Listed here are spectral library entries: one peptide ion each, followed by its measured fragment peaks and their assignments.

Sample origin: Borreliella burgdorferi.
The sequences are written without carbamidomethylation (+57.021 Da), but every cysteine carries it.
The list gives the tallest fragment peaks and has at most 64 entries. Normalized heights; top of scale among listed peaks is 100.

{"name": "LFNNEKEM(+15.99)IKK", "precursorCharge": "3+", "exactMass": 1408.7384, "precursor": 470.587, "peakList": [[101.071, 4], [102.055, 11, "immonium E"], [110.071, 21], [120.081, 34, "immonium F"], [129.102, 100, "y1-H2O"], [130.086, 26, "y1-NH3"], [136.076, 20], [147.113, 43, "y1"], [157.134, 19], [173.129, 4], [175.119, 11], [178.211, 11], [199.071, 4], [199.108, 5], [212.140, 4], [216.134, 7], [217.072, 7], [225.098, 4], [226.119, 5], [232.141, 4], [233.165, 22, "a2"], [234.145, 13], [235.144, 14], [244.167, 4], [253.093, 4], [257.198, 4, "y2-H2O"], [260.197, 4], [262.119, 5], [275.208, 12, "y2"], [276.138, 4], [339.131, 4], [358.152, 11], [364.164, 4], [391.165, 9], [438.236, 9], [447.232, 18], [451.196, 6], [462.745, 5], [486.280, 4, "y8-CH4SO^2+"], [488.319, 4], [509.769, 5, "y8-NH3^2+"], [518.279, 8, "y8^2+"], [531.293, 15], [534.787, 5], [543.300, 4, "y9-CH4SO^2+"], [560.318, 8], [565.241, 8], [566.787, 4, "y9-NH3^2+"], [575.301, 13, "y9^2+"], [585.337, 7], [602.362, 8], [608.322, 5], [616.837, 18, "y10-CH4SO^2+"], [631.354, 6], [632.305, 4], [640.323, 8, "y10-NH3^2+"], [648.836, 27, "y10^2+"], [664.332, 9], [678.324, 14], [795.398, 6], [802.392, 8], [841.392, 9], [921.504, 6, "y7"], [1035.550, 5, "y8"]]}
Confidence: 0.99

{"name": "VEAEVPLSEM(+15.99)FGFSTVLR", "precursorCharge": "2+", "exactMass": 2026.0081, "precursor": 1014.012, "peakList": [[129.102, 4], [175.119, 3, "y1"], [183.076, 2, "internal EA-H2O"], [183.149, 6, "internal PL-CO"], [201.087, 12, "internal EA"], [201.123, 9, "a2"], [211.144, 5, "internal PL"], [226.082, 3], [229.118, 24, "b2"], [243.109, 6], [260.107, 2], [283.165, 3], [288.204, 2, "y2"], [298.177, 2, "internal PLS"], [300.156, 25, "b3"], [312.118, 3, "internal EAE-H2O"], [312.131, 4], [328.187, 2], [330.130, 12, "internal EAE"], [383.194, 2], [384.177, 2], [399.224, 2], [401.204, 9, "a4"], [403.140, 5], [411.195, 5], [427.219, 3, "internal PLSE"], [429.199, 25, "b4"], [483.247, 2], [488.320, 2, "y4"], [500.272, 4, "a5"], [502.209, 3], [528.268, 3, "b5"], [575.352, 5, "y5"], [615.295, 2], [718.384, 3, "y13-CH4SO^2+"], [722.421, 3, "y6"], [750.383, 14, "y13^2+"], [779.442, 9, "y7"], [798.416, 3], [815.402, 2], [926.510, 10, "y8"], [1009.548, 6, "y9-CH4SO"], [1073.545, 6, "y9"], [1084.573, 2], [1138.588, 6, "y10-CH4SO"], [1170.578, 6], [1202.586, 6, "y10"], [1225.621, 16, "y11-CH4SO"], [1281.614, 5], [1289.619, 16, "y11"], [1298.638, 4], [1338.704, 6, "y12-CH4SO"], [1402.703, 5, "y12"], [1408.731, 2], [1411.722, 4], [1417.746, 5], [1435.757, 100, "y13-CH4SO"], [1481.743, 3, "y13-H2O"], [1484.728, 2], [1499.754, 67, "y13"], [1524.799, 3], [1534.823, 6, "y14-CH4SO"], [1598.818, 4, "y14"], [1735.901, 2]]}
Confidence: 0.99